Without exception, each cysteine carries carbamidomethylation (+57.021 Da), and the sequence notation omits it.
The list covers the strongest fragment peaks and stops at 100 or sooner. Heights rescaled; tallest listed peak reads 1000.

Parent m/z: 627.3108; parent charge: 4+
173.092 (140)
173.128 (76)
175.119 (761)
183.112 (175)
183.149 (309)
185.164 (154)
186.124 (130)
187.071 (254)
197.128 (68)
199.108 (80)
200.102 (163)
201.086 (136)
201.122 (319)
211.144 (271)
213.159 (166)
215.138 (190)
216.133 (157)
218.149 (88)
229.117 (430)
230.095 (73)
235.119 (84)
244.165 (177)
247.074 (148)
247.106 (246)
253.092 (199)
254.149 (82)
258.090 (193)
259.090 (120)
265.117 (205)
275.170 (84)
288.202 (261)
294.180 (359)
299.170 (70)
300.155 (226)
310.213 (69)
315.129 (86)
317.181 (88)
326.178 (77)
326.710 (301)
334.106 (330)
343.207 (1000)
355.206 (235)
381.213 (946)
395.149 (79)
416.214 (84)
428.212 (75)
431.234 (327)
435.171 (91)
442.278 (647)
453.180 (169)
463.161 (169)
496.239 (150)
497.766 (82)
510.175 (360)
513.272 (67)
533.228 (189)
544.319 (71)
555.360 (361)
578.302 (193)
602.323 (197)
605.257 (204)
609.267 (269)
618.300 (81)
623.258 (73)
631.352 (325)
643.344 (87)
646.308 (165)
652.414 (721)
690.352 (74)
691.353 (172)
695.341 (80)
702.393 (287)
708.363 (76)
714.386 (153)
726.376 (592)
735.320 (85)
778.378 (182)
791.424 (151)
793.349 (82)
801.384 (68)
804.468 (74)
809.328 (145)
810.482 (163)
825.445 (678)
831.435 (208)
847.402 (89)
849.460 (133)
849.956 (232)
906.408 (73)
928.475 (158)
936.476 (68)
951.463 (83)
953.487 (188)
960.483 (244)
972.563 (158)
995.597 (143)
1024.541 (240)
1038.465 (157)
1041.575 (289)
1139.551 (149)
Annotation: y1 +R (175.119), y3 +PA (343.207), y4 +V (442.278), y5 +L (555.360), y6 +P (652.414), y6++ (326.710), y10 (995.597), y16++ (849.460), b2 +AD (187.071), b3 +L (300.155), b7 (809.328), y3-NH3 (326.178), internal-PLV (310.213), internal-PCH (395.149), internal-PCHD (510.175), internal-PHSAGK (578.302), y16++ isotope (849.956)
Top hit: ADLPCHDPQDQPHSAGKPLVPAR (fairly high)
Modifications: only the fixed ones
Monoisotopic mass: 2505.2183 Da
Error: -1.7 ppm
Bond coverage: 9 of 22
Protein match: Sorbin and SH3 domain containing 1 (Sorbs1, A0A286YCI8)
Organism: Mus musculus
Observed mass: 2505.214 Da
Stretches of unproven order: A1-D2, P4-D7, P8-H13, S14-K17, P21-A22

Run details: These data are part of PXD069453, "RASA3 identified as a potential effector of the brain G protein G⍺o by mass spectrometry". Sample source (organism): Mus musculus. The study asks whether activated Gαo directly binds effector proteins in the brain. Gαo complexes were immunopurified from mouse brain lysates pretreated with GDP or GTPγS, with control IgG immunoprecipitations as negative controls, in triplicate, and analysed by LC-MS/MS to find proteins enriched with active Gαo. Sample conditions: material: whole brain lysate immunoprecipitate; treatment: anti-Gαo IP, GDP; dose: 100 µM nucleotide; extract: gel plug in-gel tryptic digest. Proteins were subjected to digestion with trypsin. Instrument = Q Exactive Plus.